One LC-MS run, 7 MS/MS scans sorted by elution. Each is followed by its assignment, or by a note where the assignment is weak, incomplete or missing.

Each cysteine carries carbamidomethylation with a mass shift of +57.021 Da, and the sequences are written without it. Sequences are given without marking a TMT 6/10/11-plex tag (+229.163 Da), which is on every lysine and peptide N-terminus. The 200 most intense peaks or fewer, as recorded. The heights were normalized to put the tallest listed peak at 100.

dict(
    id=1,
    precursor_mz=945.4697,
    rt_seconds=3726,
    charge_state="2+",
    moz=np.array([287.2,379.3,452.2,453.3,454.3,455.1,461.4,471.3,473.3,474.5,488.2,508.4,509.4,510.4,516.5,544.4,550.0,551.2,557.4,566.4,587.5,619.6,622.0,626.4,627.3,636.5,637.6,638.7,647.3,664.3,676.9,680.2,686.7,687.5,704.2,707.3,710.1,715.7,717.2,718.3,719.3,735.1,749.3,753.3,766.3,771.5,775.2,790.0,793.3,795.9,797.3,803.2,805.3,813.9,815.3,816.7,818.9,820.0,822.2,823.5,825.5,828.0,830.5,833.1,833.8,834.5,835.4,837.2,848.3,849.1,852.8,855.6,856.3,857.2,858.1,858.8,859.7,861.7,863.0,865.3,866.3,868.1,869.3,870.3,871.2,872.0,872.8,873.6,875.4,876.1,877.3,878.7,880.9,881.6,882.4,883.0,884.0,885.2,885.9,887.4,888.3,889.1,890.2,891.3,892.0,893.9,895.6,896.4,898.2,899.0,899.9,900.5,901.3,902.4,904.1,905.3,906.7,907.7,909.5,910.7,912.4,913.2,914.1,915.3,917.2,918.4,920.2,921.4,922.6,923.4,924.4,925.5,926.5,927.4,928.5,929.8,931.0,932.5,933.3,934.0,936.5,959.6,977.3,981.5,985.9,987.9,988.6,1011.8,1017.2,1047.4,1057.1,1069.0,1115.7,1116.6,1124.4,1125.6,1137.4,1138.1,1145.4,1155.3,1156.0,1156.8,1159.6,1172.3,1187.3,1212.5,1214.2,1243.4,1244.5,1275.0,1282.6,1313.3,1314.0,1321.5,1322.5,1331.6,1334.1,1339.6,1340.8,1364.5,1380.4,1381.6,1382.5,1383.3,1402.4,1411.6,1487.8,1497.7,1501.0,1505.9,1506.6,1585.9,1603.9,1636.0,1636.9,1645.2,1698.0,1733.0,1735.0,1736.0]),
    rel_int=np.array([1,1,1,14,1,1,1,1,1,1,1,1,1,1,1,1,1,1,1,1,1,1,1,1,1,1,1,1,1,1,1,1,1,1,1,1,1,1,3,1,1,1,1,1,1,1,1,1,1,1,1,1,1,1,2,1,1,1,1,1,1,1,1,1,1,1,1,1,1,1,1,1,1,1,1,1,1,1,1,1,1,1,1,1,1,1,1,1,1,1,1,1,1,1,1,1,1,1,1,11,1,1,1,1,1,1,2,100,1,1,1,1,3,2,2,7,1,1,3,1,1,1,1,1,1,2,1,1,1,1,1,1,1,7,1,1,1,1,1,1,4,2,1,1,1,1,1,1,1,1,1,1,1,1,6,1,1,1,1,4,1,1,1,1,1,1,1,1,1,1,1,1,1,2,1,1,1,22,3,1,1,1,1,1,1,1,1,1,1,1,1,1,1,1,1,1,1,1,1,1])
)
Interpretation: no peptide assigned

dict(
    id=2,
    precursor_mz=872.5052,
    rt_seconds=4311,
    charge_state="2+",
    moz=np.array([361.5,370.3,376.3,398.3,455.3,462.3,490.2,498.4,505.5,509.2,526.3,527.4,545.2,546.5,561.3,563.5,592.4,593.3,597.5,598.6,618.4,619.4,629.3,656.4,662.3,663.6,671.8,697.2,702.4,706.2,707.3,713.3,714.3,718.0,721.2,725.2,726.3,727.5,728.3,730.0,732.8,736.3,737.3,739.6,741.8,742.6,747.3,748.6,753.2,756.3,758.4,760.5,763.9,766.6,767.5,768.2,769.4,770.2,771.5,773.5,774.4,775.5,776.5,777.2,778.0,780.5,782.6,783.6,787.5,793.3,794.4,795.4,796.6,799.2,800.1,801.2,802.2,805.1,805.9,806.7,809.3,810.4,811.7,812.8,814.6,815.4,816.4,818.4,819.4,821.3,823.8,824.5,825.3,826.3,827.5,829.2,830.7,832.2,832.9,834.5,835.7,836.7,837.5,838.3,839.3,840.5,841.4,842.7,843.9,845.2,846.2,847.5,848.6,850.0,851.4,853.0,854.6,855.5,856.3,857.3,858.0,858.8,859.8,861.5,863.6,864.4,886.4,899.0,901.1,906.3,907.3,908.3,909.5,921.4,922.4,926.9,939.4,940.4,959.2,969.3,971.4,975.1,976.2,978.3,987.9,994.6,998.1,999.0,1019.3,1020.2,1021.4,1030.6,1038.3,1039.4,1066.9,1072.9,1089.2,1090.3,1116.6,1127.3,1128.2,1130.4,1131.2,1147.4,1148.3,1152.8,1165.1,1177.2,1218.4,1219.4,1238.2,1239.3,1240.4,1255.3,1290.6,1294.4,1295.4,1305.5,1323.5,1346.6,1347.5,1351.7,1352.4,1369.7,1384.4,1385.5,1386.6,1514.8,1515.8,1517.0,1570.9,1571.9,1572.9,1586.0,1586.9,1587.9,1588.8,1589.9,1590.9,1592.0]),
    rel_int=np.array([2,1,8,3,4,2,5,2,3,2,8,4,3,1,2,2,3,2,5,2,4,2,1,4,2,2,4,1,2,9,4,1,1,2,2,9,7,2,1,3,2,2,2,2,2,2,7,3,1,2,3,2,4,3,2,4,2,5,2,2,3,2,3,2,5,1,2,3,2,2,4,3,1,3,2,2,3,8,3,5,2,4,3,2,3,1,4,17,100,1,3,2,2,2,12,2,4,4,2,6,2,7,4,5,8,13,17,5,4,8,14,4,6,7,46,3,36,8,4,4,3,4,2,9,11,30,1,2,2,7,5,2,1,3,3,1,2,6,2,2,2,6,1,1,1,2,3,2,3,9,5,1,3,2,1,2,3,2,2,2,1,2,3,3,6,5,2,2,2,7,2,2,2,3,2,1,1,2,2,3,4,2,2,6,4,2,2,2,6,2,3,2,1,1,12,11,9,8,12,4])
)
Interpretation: PAGAAQLTVNSEK
Estimated probability: 90%
Chemical formula: C70[13C]8H132N18[15N]2O24; Matched intensity: 12%; Stretches of unproven order: P1-A2, A5-Q6, S11-E12
Fragment annotation: 376.3 (y1), 592.4 (y3), 706.2 (y4), 906.3 (y6), 1346.6 (y11), 398.3 (b2), 455.3 (b3), 526.3 (b4), 725.2 (b6), 838.3 (b7), 939.4 (b8), 921.4 (b8-H2O), 863.6 (precursor-H2O++), 864.4 (precursor-NH3++), 907.3 (y6 13C)

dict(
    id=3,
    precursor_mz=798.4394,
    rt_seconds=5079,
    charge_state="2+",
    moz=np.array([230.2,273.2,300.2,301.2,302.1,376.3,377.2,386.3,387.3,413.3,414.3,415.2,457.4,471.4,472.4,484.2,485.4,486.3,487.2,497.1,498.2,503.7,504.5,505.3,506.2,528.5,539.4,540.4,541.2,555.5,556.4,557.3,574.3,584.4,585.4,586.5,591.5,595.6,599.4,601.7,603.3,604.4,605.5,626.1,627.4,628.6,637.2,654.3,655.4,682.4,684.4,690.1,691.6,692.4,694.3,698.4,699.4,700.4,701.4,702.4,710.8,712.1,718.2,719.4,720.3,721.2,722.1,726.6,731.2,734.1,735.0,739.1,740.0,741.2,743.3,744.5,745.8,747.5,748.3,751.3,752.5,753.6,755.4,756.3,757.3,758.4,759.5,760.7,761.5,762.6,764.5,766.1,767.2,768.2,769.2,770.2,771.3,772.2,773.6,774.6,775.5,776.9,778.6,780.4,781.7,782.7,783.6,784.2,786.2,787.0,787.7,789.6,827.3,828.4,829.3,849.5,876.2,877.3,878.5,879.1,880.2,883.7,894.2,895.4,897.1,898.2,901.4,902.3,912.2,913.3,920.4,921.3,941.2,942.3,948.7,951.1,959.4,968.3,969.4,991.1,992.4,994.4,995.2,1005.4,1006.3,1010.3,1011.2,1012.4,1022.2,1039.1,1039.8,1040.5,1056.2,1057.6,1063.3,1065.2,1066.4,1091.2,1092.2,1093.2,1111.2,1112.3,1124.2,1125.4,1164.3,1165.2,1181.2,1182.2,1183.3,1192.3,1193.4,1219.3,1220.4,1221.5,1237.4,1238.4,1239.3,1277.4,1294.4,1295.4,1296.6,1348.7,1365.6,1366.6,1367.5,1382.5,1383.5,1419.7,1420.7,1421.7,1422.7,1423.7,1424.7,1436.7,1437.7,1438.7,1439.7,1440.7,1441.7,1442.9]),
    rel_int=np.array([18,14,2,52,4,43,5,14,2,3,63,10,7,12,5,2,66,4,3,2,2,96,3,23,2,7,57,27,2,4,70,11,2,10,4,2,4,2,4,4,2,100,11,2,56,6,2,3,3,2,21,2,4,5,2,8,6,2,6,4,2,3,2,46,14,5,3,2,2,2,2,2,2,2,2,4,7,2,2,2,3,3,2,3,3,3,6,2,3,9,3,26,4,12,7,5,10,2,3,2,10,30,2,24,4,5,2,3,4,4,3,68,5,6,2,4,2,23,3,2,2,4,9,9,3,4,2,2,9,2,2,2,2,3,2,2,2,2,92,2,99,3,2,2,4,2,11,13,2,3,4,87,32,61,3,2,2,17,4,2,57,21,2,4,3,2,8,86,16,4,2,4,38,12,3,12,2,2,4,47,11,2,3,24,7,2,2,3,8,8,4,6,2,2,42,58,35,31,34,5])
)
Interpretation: ALGLN(+0.98)ENDYK
Estimated probability: 70%
Lower-ranked matches: ALGLNEN(+0.98)DYK 20%
The site of the modification is ambiguous.
Fragment annotation (best match): 376.3 (y1), 539.4 (y2), 654.3 (y3), 768.2 (y4), 1012.4 (y6), 1295.4 (y9), 301.2 (b1), 414.3 (b2), 471.4 (b3), 584.4 (b4), 828.4 (b6), 1057.6 (b8), 1220.4 (b9), 273.2 (a1), 386.3 (a2), 556.4 (a4), 789.6 (precursor-H2O++), 377.2 (y1 13C), 415.2 (b2 13C), 472.4 (b3 13C), 540.4 (y2 13C), 585.4 (b4 13C), 769.2 (y4 13C), 829.3 (b6 13C), 1221.5 (b9 13C), 1296.6 (y9 13C)

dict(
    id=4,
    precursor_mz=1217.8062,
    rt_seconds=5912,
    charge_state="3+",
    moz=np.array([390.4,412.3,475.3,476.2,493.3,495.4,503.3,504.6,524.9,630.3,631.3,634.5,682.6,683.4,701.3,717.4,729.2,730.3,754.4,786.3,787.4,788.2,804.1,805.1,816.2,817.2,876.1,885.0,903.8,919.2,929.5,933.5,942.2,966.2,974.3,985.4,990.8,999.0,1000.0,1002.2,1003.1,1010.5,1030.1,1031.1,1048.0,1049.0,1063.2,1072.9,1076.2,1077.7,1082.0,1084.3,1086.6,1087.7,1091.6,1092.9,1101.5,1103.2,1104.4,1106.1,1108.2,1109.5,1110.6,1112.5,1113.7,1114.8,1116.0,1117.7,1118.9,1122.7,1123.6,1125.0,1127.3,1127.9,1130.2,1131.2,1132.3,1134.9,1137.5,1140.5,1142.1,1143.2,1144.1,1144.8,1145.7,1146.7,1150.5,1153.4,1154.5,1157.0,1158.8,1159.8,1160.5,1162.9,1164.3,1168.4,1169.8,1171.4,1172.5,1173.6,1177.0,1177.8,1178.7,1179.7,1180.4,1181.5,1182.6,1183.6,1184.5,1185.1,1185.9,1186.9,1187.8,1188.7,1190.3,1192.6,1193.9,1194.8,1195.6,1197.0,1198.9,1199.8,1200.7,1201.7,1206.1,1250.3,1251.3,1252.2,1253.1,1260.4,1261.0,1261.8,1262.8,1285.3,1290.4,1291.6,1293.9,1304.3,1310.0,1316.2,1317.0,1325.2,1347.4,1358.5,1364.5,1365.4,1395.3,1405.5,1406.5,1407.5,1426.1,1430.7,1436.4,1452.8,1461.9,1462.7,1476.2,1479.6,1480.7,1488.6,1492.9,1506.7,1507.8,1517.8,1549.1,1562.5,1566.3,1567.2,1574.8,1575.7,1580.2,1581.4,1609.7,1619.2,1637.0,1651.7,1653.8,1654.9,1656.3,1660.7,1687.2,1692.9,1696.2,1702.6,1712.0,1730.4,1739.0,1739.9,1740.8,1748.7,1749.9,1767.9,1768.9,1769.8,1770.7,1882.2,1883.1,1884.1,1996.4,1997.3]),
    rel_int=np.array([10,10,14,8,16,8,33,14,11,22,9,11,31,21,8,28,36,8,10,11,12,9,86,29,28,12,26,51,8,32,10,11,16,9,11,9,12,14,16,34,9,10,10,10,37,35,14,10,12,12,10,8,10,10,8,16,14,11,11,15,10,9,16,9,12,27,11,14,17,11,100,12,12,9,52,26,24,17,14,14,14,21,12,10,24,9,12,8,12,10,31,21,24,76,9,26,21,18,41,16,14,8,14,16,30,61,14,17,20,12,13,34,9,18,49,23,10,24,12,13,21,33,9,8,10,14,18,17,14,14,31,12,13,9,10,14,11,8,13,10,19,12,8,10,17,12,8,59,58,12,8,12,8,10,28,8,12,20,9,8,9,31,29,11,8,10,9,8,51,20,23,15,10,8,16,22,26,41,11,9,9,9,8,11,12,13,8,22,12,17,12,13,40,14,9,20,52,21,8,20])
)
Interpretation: CIPESWQCDTFNDCEDNSDEDSSHCASR with an M+1 precursor
Estimated probability: 95%
Chemical formula: C141[13C]4H213N42[15N]O60S4; Matched intensity: 28%; Stretches of unproven order: C1-I2, P3-E4, F11-N12, C14-D16, S18-D19, H24-S27
Fragment annotation: 630.3 (y5), 804.1 (y7), 919.2 (y8), 1048.0 (y9), 1250.3 (y11), 1364.5 (y12), 682.6 (y12++), 885.0 (y15++), 942.2 (y16++), 1072.9 (y18++), 1123.6 (y19++), 1261.0 (y21++), 1574.8 (y26++), 503.3 (b2), 729.2 (b4), 816.2 (b5), 1002.2 (b6), 1130.2 (b7), 1290.4 (b8), 1405.5 (b9), 1506.7 (b10), 1739.0 (b27++), 1488.6 (b10-H2O), 701.3 (a4), 631.3 (y5 13C), 730.3 (b4 13C), 805.1 (y7 13C), 817.2 (b5 13C), 1003.1 (b6 13C), 1131.2 (b7 13C), 1365.4 (y12 13C), 1406.5 (b9 13C), 1507.8 (b10 13C)

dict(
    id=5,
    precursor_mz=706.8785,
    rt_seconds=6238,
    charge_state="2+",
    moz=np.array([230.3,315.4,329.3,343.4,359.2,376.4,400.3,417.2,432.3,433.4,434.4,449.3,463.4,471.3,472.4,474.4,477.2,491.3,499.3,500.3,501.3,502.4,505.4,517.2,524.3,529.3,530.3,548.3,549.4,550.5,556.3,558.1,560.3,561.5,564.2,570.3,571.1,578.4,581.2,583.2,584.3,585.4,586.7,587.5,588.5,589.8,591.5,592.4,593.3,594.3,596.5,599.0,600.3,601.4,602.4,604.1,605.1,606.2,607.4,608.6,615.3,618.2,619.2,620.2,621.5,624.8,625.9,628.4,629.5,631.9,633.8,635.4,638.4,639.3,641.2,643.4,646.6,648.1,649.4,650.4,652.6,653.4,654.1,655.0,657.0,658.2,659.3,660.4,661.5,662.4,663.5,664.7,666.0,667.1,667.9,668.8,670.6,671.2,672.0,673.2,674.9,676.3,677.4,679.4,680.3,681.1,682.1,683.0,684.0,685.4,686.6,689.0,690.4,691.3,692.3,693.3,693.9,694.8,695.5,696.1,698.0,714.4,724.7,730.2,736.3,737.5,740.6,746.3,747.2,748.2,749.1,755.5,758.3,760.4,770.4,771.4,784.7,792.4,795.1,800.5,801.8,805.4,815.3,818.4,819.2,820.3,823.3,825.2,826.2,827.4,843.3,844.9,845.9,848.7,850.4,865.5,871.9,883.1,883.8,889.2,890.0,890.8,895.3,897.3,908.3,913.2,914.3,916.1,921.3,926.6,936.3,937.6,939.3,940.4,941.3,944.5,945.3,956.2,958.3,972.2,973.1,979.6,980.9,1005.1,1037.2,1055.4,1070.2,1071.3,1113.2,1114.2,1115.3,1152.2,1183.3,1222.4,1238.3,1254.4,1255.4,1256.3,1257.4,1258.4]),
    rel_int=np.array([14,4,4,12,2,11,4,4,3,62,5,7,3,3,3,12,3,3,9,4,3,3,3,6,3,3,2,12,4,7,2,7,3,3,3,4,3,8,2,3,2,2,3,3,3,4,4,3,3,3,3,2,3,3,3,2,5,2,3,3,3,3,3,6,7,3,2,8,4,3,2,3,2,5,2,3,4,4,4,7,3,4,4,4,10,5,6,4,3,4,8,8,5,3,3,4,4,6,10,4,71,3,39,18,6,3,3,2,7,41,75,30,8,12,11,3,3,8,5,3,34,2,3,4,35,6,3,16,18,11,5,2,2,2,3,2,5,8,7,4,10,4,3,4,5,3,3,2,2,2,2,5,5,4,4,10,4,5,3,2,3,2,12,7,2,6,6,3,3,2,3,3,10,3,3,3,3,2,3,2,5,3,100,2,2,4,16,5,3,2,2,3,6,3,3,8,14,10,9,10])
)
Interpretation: LMFDEN(+0.98)GK
Estimated probability: 99%
Chemical formula: C57[13C]8H103N11[15N]2O19S; Matched intensity: 15%; Stretches of unproven order: none
Fragment annotation: 376.4 (y1), 433.4 (y2), 548.3 (y3), 677.4 (y4), 343.4 (b1), 474.4 (b2), 621.5 (b3), 865.5 (b5), 315.4 (a1), 698.0 (precursor-H2O++), 434.4 (y2 13C), 549.4 (y3 13C)

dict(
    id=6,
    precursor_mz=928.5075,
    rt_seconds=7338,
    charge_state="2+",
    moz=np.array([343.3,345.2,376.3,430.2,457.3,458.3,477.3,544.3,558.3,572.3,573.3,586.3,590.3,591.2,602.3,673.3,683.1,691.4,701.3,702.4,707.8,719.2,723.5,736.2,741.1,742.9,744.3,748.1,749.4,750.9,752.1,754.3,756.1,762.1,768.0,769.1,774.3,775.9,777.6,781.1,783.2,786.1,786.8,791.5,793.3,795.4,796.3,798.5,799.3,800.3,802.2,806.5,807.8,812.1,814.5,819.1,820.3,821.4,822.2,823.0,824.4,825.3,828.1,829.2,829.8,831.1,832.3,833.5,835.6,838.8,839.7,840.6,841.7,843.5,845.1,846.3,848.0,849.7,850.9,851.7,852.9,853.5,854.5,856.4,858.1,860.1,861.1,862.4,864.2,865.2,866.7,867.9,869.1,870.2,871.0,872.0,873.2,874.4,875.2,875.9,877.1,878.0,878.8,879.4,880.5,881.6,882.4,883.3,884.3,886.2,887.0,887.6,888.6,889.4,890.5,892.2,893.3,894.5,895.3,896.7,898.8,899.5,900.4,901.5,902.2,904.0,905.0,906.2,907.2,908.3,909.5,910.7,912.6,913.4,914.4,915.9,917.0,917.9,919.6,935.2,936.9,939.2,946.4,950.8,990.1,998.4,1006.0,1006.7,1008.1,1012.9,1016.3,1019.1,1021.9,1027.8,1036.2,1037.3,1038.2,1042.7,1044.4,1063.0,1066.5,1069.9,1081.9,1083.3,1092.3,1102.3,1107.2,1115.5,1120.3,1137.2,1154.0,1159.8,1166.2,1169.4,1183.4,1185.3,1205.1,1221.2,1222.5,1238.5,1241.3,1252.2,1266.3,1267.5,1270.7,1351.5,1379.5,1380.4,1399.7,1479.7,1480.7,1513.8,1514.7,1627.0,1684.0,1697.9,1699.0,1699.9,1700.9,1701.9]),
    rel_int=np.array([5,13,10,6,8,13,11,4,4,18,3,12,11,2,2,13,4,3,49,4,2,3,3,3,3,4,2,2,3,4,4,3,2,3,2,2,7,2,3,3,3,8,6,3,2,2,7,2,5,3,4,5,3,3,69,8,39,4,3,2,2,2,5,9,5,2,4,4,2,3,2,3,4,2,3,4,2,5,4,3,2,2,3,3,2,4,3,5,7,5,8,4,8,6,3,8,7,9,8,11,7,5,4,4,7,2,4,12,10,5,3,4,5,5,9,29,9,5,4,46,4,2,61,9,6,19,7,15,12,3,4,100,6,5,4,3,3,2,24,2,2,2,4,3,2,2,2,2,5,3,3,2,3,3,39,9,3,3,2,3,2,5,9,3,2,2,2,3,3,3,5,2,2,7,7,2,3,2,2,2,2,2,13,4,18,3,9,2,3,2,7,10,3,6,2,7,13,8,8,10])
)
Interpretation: LNESTFDTQ(+0.98)ITK
Estimated probability: 98%
Chemical formula: C76[13C]8H136N16[15N]2O28; Matched intensity: 16%; Stretches of unproven order: F6-D7, T8-Q9
Fragment annotation: 376.3 (y1), 477.3 (y2), 590.3 (y3), 820.3 (y5), 1270.7 (y9), 1399.7 (y10), 1513.8 (y11), 343.3 (b1), 457.3 (b2), 586.3 (b3), 673.3 (b4), 774.3 (b5), 1379.5 (b10), 1480.7 (b11), 572.3 (y3-H2O), 558.3 (a3), 919.6 (precursor-H2O++), 591.2 (y3 13C), 821.4 (y5 13C), 1380.4 (b10 13C), 1514.7 (y11 13C)

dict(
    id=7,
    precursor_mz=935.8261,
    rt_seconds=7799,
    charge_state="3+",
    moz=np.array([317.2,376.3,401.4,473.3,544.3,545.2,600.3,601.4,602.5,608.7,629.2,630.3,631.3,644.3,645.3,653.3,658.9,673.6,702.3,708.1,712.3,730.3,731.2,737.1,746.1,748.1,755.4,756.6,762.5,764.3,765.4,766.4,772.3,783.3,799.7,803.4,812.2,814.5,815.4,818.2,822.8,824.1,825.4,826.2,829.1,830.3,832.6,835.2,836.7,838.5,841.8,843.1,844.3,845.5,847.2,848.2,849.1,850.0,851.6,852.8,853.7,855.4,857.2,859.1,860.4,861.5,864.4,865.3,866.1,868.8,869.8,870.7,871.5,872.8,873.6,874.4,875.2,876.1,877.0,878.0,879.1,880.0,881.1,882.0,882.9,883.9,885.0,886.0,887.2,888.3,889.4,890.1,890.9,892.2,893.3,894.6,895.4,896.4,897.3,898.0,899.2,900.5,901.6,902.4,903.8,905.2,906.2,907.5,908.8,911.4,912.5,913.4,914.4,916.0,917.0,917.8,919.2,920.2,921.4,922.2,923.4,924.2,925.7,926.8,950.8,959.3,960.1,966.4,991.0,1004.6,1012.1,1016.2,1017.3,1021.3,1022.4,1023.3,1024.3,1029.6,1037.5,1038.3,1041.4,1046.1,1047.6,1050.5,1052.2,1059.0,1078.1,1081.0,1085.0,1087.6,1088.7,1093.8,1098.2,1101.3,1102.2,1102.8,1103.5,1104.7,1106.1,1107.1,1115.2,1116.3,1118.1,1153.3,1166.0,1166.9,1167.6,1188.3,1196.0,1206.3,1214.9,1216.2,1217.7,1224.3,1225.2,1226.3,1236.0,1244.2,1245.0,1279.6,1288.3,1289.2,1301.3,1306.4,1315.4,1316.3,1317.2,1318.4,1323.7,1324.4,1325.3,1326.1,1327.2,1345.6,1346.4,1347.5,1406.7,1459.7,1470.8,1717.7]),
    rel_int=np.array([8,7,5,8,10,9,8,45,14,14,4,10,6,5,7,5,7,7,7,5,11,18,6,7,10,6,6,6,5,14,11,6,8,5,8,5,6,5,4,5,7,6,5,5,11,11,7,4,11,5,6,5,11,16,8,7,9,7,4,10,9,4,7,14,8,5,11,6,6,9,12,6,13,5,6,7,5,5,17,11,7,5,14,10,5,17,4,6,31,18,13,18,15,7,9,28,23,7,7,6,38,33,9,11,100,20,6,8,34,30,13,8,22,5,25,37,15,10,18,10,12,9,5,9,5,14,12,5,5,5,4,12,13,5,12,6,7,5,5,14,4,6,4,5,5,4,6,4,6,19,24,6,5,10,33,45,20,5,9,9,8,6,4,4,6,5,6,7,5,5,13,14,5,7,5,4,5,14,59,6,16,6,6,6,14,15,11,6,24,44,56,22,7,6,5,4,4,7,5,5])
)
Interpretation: SPSEAADEVCALEEKEPQK with an M+1 precursor
Estimated probability: 99%
Chemical formula: C111[13C]12H201N26[15N]3O42S; Matched intensity: 19%; Stretches of unproven order: P2-E4, E8-V9, C10-L12, P17-Q18
Fragment annotation: 376.3 (y1), 601.4 (y3), 1087.6 (y5), 544.3 (y5++), 608.7 (y6++), 1345.6 (y7), 845.5 (y10++), 959.3 (y12++), 1017.3 (y13++), 1245.0 (y18++), 830.3 (y18+++), 317.2 (b1), 630.3 (b4), 772.3 (b6), 887.2 (b7), 1459.7 (b12), 1717.7 (b14), 1038.3 (b15++), 1102.8 (b16++), 1214.9 (b18++), 712.3 (y4-H2O), 730.3 (y4 or b12++), 602.5 (y3 13C), 888.3 (b7 13C)

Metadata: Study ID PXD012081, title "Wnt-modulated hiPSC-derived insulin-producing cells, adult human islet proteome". Sampled organism(s): Homo sapiens. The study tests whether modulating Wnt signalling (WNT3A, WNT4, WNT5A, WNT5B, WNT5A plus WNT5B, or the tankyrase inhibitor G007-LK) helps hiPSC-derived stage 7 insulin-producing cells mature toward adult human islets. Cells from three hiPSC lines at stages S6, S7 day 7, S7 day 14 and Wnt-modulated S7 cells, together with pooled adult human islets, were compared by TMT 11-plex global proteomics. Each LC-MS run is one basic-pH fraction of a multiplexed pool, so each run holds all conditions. Digestion of the proteins employed trypsin. Instrument: Orbitrap Fusion (fragmentation by CID). Expect fragment mass errors of up to 0.5 m/z.